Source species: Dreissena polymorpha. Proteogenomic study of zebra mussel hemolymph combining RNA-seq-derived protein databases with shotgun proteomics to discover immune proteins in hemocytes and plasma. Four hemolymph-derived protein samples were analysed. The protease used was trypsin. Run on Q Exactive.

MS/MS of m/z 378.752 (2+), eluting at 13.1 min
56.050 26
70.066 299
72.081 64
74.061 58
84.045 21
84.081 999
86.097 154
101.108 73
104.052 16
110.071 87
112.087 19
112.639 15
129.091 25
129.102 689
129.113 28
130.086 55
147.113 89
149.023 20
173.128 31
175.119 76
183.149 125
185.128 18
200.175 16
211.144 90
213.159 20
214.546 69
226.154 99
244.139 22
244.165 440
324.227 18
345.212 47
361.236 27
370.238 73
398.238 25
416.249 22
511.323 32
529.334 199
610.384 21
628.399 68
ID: KVLATPK
Probability correct: 99%
Calculated monoisotopic mass: 755.4905 Da
Explained intensity: 86%
Backbone bonds with an ion: 6 of 6
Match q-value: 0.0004
Species: Dreissena polymorpha
Order not shown by the fragments: none
Matched peaks: 147.113 = y1+; 244.165 = y2+; 345.212 = y3+; 416.249 = y4+; 529.334 = y5+; 628.399 = y6+; 610.384 = b6+; 129.102 = y1-H2O+; 130.086 = y1-NH3+; 226.154 = y2-H2O+; 398.238 = y4-H2O+; 511.323 = y5-H2O+; 211.144 = b2-NH3+; 324.227 = b3-NH3+; 101.108 = a1+; 200.175 = a2+; 370.238 = p-NH3++; 185.128 = int LA; 213.159 = int VL; 70.066 = imm(P); 72.081 = imm(V); 74.061 = imm(T); 84.081 = imm(K-NH3); 86.097 = imm(L/I)